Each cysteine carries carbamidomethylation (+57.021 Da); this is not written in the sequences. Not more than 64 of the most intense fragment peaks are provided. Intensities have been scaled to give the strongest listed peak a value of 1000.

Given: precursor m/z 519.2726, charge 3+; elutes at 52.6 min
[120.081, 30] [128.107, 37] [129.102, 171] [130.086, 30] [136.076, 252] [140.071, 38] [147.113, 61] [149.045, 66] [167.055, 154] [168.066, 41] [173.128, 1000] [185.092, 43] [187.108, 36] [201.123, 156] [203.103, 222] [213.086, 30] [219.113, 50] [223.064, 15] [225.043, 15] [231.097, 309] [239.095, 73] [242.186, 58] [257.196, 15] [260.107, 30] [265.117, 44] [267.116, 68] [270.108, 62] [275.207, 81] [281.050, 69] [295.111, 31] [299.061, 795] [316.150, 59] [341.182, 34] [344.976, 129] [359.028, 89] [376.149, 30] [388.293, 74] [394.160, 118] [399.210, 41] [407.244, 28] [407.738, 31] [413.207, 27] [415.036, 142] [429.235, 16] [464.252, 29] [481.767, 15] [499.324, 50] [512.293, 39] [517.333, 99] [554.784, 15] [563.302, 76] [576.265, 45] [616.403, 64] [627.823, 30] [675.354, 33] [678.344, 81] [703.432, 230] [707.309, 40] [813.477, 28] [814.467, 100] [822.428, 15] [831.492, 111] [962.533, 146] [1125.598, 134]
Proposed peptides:
1. SLTEYMQSVELKK (0.99)
Chemical formula: C68H114N16O23S
Monoisotopic mass: 1554.7963 Da
Share of listed intensity explained: 67%
Cleavages seen: 11 of 12
Protein's organism: Homo sapiens
Assigned peaks: 147.113 y1 | 275.207 y2 | 388.293 y3 | 517.333 y4 | 616.403 y5 | 703.432 y6 | 831.492 y7 | 962.533 y8 | 481.767 y8^2 | 1125.598 y9 | 563.302 y9^2 | 627.823 y10^2 | 678.344 y11^2 | 201.123 b2 | 129.102 y1-18 | 130.086 y1-17 | 257.196 y2-18 | 499.324 y4-18 | 813.477 y7-18 | 814.467 y7-17 | 407.244 y7-18^2 | 407.738 y7-17^2 | 554.784 y9-17^2 | 413.207 b4-18 | 576.265 b5-18 | 707.309 b6-18 | 173.128 a2 | 187.108 internal SV | 203.103 internal TE-28 | 213.086 internal TE-18 | 231.097 internal TE | 242.186 internal LK | 260.107 internal MQ | 267.116 internal YM-28 | 295.111 internal YM | 316.150 internal SVE | 376.149 internal TEY-18 | 394.160 internal TEY | 429.235 internal SVEL | 136.076 Imm-Y

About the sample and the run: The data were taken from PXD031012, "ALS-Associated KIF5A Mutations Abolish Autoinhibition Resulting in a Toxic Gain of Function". Material from Homo sapiens was analysed. Recorded for this sample: strain: SK-N-AS; material: cell lysate; treatment: anti-V5 immunoprecipitation; time: 24 h after transfection; extract: V5 immunoprecipitate eluate; method: nanoLC C18, positive mode, DDA, Q Exactive. Digestion protease: trypsin.